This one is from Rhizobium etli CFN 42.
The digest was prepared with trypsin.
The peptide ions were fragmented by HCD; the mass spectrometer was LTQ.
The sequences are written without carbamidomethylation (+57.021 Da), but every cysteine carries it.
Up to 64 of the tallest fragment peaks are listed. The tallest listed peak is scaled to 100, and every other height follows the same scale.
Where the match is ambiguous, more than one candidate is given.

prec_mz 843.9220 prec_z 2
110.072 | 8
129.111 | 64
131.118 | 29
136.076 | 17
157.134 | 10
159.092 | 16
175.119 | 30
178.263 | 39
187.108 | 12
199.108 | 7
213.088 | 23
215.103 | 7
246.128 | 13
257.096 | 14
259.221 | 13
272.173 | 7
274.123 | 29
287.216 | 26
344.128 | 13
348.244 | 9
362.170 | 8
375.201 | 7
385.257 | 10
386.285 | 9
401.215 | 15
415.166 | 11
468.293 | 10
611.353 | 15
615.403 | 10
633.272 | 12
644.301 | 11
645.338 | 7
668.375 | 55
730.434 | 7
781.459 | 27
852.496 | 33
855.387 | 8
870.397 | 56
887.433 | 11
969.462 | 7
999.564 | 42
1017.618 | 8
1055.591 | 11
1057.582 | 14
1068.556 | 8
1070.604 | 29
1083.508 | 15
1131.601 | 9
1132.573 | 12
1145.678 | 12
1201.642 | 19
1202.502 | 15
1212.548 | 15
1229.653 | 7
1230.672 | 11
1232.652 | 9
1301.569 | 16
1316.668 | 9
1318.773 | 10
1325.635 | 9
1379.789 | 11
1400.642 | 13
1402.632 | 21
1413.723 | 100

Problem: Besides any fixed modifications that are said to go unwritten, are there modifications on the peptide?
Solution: Modifications to report: none.

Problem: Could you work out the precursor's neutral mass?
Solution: First m/z − 1.00728, then × 2: 1685.829 Da.

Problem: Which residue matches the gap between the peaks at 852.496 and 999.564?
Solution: Taking the difference yields 147.068, in agreement with phenylalanine (F), residue mass 147.068.

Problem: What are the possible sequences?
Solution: LCPDMAFAIGPLPER [99%]

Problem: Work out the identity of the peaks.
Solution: 175.119 -> y1, 401.215 -> y3, 611.353 -> y5, 668.375 -> y6, 781.459 -> y7, 852.496 -> y8, 999.564 -> y9, 1070.604 -> y10, 1201.642 -> y11, 1316.668 -> y12, 1413.723 -> y13, 274.123 -> b2, 246.128 -> a2, 344.128 -> PDM internal, 415.166 -> PDMA internal, 633.272 -> PDMAFA internal

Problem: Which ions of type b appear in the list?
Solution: b2.

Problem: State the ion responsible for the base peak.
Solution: The peak at m/z 1413.723 comes from y13, that is, the last 13 residues (PDMAFAIGPLPER), charge 1+.

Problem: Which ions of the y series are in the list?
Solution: y1, y3, y5, y6, y7, y8, y9, y10, y11, y12 and y13.